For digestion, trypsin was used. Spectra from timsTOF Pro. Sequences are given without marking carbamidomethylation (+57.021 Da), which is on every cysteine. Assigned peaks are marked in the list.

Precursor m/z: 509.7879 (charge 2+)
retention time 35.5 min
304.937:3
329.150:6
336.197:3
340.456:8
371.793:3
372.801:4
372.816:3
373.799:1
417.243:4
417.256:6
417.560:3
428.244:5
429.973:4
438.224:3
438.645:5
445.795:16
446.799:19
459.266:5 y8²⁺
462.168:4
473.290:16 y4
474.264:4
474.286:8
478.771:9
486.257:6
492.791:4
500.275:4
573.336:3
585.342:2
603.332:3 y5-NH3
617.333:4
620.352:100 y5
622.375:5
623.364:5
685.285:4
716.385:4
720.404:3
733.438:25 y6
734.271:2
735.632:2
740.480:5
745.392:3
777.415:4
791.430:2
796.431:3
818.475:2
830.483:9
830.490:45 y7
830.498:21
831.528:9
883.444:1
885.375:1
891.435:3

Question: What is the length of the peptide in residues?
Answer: Peptide length = 9 residues.

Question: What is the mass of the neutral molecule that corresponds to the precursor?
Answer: Using (m/z − 1.00728) × 2, the mass is 1017.561 Da.

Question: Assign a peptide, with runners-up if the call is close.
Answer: TSPIFNALR, probability 99%

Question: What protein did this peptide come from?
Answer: ATP phosphoribosyltransferase regulatory subunit (hisZ, Q579Q7), residues 8 to 16.

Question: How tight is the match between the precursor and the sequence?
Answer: The m/z calculates to 509.7876, so the error is +0.5 ppm.